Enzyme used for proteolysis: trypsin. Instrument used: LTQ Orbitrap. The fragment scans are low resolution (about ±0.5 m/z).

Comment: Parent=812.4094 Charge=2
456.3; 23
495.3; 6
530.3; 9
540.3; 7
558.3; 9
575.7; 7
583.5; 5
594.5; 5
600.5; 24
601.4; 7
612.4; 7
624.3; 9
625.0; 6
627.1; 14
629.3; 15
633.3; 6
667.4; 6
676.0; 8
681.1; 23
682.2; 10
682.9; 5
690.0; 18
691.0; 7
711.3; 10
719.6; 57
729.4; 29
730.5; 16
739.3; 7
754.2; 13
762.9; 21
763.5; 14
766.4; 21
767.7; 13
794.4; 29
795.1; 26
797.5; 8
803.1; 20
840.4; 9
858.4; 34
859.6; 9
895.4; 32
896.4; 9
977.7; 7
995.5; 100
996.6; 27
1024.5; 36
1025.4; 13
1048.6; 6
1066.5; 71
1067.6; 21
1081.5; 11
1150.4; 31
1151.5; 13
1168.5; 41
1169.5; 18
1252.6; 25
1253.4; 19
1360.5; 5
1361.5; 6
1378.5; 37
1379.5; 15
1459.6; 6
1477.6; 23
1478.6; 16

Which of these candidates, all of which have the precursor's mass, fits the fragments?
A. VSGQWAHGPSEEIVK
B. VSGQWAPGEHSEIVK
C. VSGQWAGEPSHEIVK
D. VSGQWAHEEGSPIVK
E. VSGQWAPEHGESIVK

VSGQWAHEEGSPIVK (D). Per candidate, the matched b and y ions number 16 for A, 15 for B, 15 for C, 23 for D and 15 for E.

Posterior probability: 99%
Fragment matches:
- 456.3: y4
- 600.5: y6
- 729.4: y7
- 858.4: y8
- 995.5: y9
- 1066.5: y10
- 1252.6: y11
- 719.6: y13(2+)
- 762.9: y14(2+)
- 558.3: b5
- 629.3: b6
- 766.4: b7
- 895.4: b8
- 1024.5: b9
- 1081.5: b10
- 1168.5: b11
- 633.3: b12(2+)
- 1378.5: b13
- 690.0: b13(2+)
- 1477.6: b14
- 840.4: y8-H2O
- 1048.6: y10-H2O
- 540.3: b5-H2O
- 612.4: b6-NH3
- 1150.4: b11-H2O
- 1360.5: b13-H2O
- 1361.5: b13-NH3
- 1459.6: b14-H2O
- 530.3: a5
- 730.5: y7 isotope
- 859.6: y8 isotope
- 896.4: b8 isotope
- 996.6: y9 isotope
- 1025.4: b9 isotope
- 1067.6: y10 isotope
- 1169.5: b11 isotope
- 1379.5: b13 isotope
- 1478.6: b14 isotope